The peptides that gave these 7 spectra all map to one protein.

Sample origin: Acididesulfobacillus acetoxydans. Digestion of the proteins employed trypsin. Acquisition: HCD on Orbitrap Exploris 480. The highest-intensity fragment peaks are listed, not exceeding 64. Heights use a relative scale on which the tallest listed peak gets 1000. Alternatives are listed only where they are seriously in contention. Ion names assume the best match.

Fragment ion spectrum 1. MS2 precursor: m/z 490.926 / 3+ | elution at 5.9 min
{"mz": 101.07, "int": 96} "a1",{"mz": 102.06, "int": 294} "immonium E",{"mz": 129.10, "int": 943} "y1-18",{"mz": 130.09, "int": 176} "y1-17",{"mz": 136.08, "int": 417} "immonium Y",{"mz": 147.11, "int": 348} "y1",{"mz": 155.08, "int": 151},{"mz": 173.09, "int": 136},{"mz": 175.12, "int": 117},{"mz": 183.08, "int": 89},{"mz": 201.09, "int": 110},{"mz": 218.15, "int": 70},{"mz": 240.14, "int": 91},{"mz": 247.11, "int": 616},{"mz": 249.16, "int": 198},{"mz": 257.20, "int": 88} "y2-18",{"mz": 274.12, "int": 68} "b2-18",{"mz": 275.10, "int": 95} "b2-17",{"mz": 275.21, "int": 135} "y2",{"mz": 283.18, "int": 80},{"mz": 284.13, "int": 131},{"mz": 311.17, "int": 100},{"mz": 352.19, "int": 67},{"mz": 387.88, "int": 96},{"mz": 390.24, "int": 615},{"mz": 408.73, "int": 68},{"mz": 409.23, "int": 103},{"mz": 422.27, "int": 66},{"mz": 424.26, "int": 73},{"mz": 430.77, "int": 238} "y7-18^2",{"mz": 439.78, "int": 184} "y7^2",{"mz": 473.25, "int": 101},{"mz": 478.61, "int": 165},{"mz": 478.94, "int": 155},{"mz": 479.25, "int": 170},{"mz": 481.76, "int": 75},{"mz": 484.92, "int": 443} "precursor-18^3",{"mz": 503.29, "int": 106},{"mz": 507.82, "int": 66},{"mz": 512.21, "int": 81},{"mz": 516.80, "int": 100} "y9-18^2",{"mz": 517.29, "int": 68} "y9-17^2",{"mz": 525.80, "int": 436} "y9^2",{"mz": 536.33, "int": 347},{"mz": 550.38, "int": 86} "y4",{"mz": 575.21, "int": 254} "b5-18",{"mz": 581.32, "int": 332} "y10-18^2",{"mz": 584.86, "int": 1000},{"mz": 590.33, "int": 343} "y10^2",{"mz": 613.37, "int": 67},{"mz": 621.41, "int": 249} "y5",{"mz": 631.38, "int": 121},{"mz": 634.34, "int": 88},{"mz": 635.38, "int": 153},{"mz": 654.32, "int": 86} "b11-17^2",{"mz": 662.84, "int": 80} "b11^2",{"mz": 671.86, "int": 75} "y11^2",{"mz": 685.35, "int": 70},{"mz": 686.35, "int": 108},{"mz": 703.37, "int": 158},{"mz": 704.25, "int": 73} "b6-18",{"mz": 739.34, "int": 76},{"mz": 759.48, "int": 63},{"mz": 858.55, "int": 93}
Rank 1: QYEGDEKAFKKK
Reliability: almost certain
Probably mixed in: EATPGGVVKKGEVAK, charge 3, m/z 490.62; its peaks: b2 201.09, y2 218.15, y5 503.29, y6 631.38, y7 759.48, y8 858.55

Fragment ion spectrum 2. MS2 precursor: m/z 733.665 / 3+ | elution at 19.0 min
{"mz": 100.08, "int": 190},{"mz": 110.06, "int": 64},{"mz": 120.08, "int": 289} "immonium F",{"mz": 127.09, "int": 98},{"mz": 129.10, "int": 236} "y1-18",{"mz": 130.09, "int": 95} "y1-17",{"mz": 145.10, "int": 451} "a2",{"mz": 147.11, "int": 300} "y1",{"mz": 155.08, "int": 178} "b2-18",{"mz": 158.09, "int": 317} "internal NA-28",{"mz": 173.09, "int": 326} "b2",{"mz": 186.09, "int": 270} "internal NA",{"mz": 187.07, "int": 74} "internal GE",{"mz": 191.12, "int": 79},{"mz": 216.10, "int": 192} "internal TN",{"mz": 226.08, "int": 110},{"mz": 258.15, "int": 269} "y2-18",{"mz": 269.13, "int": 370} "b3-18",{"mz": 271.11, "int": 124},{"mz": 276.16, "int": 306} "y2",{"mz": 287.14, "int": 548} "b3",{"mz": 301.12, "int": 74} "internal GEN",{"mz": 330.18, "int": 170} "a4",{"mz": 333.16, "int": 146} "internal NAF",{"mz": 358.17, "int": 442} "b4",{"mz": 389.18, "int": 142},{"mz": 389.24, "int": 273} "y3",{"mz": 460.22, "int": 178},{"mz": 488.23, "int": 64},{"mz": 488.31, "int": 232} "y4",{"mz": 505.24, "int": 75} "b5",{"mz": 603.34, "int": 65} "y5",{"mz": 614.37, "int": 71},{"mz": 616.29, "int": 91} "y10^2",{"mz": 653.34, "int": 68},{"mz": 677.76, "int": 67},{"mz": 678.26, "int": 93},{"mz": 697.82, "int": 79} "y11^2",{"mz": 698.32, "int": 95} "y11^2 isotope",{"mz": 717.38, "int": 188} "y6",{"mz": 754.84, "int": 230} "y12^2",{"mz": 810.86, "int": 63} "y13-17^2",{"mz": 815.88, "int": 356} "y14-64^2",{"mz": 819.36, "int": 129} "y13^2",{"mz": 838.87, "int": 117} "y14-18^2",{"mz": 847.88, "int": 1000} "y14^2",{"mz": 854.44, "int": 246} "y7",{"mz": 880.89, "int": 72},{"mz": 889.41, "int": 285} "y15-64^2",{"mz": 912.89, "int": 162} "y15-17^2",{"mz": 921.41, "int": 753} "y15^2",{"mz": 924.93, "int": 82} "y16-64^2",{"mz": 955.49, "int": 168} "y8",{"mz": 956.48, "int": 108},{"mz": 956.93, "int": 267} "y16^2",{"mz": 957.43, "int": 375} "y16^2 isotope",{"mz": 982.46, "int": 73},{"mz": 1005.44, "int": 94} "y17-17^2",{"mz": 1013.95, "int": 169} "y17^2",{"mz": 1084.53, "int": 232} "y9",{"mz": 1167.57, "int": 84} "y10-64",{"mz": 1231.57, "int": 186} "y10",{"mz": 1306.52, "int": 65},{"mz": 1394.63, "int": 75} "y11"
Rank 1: ATNAFGENYM[+15.9949]ETHNDVLEK
Reliability: almost certain

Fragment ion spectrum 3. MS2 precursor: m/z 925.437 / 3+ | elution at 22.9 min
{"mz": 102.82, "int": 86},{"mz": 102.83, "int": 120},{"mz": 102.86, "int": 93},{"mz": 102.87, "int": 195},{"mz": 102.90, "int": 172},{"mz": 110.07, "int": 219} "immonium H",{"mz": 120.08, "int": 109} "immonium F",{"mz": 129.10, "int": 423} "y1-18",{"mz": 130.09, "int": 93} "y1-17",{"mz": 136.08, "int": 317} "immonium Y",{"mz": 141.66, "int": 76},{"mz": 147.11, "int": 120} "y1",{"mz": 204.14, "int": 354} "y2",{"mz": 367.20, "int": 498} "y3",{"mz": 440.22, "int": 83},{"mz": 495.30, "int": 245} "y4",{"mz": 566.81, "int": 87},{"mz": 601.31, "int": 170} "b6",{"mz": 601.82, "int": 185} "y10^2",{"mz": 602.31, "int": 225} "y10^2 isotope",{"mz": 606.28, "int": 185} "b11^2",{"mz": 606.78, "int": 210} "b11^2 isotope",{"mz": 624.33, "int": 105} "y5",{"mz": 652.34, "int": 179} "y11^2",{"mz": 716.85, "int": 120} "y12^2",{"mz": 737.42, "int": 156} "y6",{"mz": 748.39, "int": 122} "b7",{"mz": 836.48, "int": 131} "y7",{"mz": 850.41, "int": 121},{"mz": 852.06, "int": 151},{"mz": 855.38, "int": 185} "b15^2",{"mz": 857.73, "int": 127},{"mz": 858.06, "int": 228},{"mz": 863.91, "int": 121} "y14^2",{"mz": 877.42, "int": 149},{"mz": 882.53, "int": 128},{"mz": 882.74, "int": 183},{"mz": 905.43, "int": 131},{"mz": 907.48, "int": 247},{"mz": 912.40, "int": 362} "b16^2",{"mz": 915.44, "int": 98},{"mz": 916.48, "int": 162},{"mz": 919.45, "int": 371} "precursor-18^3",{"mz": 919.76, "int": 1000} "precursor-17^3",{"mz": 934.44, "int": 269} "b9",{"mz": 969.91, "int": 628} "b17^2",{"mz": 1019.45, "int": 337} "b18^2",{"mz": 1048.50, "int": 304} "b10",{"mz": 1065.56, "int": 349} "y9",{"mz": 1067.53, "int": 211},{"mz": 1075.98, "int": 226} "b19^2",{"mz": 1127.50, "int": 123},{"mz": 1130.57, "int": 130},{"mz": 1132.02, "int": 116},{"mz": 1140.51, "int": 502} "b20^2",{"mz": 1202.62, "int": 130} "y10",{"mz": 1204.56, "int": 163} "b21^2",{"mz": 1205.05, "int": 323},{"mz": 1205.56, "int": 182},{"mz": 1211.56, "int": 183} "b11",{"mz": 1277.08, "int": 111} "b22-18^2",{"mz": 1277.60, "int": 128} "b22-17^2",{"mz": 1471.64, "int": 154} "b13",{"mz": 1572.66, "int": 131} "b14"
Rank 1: SRATNAFGENYMETHNDVLEKYGK
Reliability: almost certain

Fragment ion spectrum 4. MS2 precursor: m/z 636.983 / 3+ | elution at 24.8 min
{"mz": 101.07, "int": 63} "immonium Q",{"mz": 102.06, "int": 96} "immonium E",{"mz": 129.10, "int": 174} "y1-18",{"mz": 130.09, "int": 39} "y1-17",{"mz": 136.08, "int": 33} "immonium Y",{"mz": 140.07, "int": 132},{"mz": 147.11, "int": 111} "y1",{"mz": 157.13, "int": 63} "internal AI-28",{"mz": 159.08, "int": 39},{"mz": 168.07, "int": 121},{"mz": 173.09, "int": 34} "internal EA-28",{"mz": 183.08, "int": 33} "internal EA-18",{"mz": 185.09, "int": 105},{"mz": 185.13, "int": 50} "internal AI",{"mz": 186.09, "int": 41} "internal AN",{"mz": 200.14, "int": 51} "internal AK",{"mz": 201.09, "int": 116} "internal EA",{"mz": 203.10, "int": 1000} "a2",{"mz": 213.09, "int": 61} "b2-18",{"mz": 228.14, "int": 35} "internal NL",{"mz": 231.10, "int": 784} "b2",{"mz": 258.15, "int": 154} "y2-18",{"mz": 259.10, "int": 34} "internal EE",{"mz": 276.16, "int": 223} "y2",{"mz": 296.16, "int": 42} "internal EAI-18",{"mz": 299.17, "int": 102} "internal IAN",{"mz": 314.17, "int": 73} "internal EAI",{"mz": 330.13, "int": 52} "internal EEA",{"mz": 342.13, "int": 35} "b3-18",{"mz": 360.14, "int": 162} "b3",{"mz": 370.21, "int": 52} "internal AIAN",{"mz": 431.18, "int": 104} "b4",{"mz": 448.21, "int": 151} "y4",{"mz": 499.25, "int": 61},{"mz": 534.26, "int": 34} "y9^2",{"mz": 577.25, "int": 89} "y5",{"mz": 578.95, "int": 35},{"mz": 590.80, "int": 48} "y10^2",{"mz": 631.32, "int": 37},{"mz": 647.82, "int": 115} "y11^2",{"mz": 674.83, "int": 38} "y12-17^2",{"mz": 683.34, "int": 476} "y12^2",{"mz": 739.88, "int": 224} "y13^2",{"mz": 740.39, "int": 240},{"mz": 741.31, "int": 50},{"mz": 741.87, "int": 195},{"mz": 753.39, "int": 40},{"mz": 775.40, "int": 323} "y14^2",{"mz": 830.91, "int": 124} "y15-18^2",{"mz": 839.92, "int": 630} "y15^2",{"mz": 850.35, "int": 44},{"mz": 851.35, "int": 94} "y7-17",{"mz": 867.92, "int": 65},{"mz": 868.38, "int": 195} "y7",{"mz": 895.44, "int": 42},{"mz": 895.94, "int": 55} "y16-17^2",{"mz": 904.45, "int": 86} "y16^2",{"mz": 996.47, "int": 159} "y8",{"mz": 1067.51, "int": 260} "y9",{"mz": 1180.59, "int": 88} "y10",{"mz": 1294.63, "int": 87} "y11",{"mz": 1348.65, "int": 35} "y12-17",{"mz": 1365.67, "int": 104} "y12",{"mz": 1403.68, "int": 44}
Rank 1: TEEAIANLAKQYEGDEK
Reliability: almost certain

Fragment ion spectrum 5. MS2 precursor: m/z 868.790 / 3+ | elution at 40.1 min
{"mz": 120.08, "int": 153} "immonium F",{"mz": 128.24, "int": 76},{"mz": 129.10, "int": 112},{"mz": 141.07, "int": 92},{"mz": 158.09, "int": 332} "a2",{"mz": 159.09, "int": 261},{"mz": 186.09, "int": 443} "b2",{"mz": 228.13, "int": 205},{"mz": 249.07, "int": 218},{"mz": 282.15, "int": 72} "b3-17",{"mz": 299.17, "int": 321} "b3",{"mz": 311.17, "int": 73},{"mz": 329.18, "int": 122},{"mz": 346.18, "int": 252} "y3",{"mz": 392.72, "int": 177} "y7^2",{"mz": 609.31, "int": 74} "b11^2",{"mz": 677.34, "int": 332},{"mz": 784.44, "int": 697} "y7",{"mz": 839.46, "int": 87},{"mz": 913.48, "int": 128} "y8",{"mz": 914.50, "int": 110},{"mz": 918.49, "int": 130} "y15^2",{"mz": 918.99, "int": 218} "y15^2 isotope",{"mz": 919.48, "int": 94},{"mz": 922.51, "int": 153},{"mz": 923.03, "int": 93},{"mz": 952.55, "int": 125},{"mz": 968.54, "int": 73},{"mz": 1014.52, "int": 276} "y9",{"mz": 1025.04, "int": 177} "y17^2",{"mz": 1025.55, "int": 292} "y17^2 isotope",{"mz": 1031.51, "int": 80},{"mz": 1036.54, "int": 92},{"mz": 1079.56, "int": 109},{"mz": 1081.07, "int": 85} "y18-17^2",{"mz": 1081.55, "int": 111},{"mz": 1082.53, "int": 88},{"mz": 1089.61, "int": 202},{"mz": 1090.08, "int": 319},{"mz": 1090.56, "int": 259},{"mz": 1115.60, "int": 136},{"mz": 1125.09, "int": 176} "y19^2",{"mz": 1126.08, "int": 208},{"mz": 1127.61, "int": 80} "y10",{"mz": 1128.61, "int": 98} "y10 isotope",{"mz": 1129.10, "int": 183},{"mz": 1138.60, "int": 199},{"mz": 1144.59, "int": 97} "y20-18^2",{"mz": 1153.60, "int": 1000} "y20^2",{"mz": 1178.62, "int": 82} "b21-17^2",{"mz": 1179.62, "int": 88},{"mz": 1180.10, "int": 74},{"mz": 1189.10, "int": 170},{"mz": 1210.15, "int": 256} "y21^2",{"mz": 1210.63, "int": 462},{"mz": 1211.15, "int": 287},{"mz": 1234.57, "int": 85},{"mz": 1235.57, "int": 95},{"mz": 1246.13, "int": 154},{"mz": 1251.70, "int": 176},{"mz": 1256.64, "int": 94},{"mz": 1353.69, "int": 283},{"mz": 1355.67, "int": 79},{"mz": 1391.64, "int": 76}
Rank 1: NALGAENVYERIFITEPLLDNGR
Reliability: almost certain

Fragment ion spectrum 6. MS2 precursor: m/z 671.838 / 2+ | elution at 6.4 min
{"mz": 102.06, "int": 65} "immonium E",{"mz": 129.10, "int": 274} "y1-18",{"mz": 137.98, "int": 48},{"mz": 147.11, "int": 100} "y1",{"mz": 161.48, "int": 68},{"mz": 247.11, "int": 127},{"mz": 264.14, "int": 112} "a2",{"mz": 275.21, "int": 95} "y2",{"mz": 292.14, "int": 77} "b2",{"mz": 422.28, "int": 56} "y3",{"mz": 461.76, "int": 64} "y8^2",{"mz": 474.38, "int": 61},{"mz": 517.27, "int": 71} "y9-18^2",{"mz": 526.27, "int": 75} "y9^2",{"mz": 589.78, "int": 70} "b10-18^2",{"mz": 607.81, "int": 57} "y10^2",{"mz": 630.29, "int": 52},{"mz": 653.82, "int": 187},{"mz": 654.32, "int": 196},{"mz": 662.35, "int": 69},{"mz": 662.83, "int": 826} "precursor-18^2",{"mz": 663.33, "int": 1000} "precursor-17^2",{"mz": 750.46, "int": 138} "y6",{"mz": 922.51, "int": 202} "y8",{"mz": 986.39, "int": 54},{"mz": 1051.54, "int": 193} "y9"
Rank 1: QYEGDEKAFKK
Reliability: almost certain

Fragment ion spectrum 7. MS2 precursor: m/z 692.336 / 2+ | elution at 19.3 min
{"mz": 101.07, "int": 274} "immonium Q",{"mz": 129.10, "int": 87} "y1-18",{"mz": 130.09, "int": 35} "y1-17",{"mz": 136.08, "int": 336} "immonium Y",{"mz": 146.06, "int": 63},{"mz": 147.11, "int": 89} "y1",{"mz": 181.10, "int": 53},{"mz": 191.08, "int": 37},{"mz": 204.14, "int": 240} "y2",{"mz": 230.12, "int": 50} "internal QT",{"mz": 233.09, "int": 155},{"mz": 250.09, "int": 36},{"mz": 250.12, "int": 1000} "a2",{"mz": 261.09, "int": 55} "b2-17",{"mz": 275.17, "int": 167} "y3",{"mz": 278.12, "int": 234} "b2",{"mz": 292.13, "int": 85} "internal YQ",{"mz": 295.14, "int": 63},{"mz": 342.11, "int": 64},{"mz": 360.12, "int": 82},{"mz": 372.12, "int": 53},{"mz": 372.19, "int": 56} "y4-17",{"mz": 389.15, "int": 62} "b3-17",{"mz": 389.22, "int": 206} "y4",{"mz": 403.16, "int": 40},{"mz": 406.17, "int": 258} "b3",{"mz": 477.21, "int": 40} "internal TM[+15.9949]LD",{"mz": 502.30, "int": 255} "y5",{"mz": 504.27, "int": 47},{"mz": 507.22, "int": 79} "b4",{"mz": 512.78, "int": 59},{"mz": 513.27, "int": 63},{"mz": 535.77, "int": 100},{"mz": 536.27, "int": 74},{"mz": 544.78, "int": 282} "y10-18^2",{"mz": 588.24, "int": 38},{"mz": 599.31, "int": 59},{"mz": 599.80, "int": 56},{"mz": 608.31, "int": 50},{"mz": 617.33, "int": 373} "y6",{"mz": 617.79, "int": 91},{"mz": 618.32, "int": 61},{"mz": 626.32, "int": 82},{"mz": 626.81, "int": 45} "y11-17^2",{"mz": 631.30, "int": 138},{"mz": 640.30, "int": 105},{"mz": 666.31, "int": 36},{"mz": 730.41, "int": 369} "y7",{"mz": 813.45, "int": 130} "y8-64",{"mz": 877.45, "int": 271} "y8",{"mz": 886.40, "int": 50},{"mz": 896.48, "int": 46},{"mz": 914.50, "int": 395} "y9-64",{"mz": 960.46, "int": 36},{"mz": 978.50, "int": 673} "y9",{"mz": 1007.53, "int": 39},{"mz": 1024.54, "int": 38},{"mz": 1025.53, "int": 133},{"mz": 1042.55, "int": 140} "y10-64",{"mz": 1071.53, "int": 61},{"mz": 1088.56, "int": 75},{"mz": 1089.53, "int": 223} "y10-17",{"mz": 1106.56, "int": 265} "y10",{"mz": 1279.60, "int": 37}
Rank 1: NYQTM[+15.9949]LDLNAGK
Reliability: almost certain

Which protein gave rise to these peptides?
Adenylyl-sulfate reductase (DEACI_0465, A0A8S0XAH9).

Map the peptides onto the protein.
NALGAENVYERIFITEPLLDNGR (149-171), SRATNAFGENYMETHNDVLEKYGK (265-288), ATNAFGENYMETHNDVLEK (267-285), NYQTMLDLNAGK (301-312), TEEAIANLAKQYEGDEK (319-335), QYEGDEKAFKK (329-339), QYEGDEKAFKKK (329-340).

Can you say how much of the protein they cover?
Coverage 13% (81/629 residues).